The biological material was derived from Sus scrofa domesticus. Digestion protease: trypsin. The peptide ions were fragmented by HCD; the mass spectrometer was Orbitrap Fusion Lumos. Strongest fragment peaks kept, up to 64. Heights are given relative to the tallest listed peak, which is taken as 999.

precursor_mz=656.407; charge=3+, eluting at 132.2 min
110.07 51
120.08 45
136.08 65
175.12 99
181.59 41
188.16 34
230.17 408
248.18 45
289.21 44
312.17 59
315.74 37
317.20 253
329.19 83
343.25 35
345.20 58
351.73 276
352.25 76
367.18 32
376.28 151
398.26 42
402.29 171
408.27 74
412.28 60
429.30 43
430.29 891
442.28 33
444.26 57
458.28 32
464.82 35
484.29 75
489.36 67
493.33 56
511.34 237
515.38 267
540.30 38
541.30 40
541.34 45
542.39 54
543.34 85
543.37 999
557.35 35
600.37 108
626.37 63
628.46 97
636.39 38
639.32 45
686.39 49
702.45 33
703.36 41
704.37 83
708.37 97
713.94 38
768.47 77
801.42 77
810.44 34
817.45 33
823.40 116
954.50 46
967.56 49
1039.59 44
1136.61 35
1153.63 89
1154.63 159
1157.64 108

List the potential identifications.
  [+229.1629]-K[+229.1629]DLIGVDNLVIPGR [near certain, 99%]

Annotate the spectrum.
[(230.17, "tag ion"), (351.73, "b2^2"), (600.37, "b7^2"), (175.12, "y1"), (329.19, "y3"), (768.47, "y7"), (408.27, "b3^2"), (312.17, "y3-NH3"), (493.33, "b5^2"), (541.34, "y5"), (1039.59, "y10"), (713.94, "b9^2"), (464.82, "b4^2"), (702.45, "b2"), (442.28, "y4")]

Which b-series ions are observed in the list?
b2, b3, b4, b5, b7 and b9.

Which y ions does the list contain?
y1, y3, y4, y5, y7 and y10.

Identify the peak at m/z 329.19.
The signal at m/z 329.19 is annotated y3: the last 3 residues (PGR), charge 1+.